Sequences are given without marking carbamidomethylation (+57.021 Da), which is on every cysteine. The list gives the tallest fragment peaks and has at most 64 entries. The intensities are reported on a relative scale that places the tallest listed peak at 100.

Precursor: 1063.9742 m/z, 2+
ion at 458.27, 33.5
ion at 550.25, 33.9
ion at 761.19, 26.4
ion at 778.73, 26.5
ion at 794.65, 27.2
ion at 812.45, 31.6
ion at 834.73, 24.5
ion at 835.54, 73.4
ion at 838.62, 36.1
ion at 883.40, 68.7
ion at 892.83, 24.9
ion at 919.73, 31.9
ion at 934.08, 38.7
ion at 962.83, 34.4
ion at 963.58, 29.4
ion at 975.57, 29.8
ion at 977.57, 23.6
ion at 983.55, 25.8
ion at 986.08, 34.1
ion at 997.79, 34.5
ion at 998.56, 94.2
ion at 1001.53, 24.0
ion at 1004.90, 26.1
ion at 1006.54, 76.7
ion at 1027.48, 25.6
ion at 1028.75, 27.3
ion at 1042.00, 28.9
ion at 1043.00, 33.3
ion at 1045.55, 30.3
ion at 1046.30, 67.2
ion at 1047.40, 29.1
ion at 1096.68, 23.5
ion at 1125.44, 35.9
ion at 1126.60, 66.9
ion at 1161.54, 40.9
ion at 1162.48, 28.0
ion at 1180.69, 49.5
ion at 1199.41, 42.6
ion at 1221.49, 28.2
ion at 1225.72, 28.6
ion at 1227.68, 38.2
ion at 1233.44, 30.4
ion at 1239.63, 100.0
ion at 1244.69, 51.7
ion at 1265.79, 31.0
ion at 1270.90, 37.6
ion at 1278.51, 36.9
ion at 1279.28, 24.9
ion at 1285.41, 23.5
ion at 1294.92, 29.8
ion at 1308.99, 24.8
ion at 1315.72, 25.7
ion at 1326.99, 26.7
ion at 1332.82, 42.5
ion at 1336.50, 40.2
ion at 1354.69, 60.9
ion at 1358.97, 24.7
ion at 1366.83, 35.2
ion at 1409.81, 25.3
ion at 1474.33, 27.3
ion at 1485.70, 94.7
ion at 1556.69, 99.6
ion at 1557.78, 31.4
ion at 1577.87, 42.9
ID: DINDIAMDLKDAFDENCK
Conf.: 0.99
Modifications: only the fixed ones
Theoretical neutral mass: 2125.9296 Da
Mass error: +2.0 ppm
Bonds covered: 12 of 17
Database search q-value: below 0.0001
Measured neutral mass: 2125.934 Da
Order not shown by the fragments: I2-N3, F13-D14, E15-K18
Annotated peaks:
b4	458.27
y4	550.25
y6	812.45
y14++	835.54
y7	883.40
y15++	892.83
b9-H2O	983.55
y8	998.56
b9	1001.53
y17++	1006.54
y9	1126.60
y10	1239.63
b11	1244.69
b12	1315.72
y11	1354.69
y12	1485.70
y13	1556.69
y13 isotope	1557.78
b14	1577.87

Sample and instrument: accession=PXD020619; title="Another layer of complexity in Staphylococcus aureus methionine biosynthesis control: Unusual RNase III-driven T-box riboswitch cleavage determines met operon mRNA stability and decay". Taxonomy: Staphylococcus aureus subsp. aureus str. Newman. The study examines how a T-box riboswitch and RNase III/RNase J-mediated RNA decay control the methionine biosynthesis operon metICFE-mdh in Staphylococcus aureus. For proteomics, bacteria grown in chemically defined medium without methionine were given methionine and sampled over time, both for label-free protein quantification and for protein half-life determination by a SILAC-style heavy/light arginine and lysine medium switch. Enzymatic digestion was performed using trypsin. These are CID spectra. Fragments were measured at unit resolution, so match them within 0.5 m/z.